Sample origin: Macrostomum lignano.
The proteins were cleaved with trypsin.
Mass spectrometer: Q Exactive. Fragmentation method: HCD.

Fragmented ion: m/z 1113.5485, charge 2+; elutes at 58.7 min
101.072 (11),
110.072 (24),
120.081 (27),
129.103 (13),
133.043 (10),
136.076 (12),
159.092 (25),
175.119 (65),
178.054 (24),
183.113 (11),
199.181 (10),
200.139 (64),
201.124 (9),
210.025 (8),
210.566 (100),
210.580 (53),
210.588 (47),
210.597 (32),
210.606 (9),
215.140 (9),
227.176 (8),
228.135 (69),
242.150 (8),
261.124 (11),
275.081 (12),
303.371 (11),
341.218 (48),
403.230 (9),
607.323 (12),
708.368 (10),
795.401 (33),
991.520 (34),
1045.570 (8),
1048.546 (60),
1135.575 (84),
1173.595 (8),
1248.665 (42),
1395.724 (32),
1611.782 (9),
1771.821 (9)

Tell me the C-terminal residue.
That is arginine (R).

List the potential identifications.
NLLNC(cam)SEFLSGPVSTGFLDR (0.99)

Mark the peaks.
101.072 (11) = ?,
110.072 (24) = ?,
120.081 (27) = imm(F),
129.103 (13) = ?,
133.043 (10) = imm(C(cam)),
136.076 (12) = ?,
159.092 (25) = ?,
175.119 (65) = y1,
178.054 (24) = ?,
183.113 (11) = LS-H2O internal,
199.181 (10) = LL-CO internal,
200.139 (64) = a2,
201.124 (9) = LS internal,
210.025 (8) = ?,
210.566 (100) = ?,
210.580 (53) = ?,
210.588 (47) = ?,
210.597 (32) = ?,
210.606 (9) = ?,
215.140 (9) = ?,
227.176 (8) = LL internal,
228.135 (69) = b2,
242.150 (8) = ?,
261.124 (11) = ?,
275.081 (12) = NC(cam) internal,
303.371 (11) = ?,
341.218 (48) = b3,
403.230 (9) = y3,
607.323 (12) = y5,
708.368 (10) = y6,
795.401 (33) = y7,
991.520 (34) = y9,
1045.570 (8) = ?,
1048.546 (60) = y10,
1135.575 (84) = y11,
1173.595 (8) = ?,
1248.665 (42) = y12,
1395.724 (32) = y13,
1611.782 (9) = ?,
1771.821 (9) = y16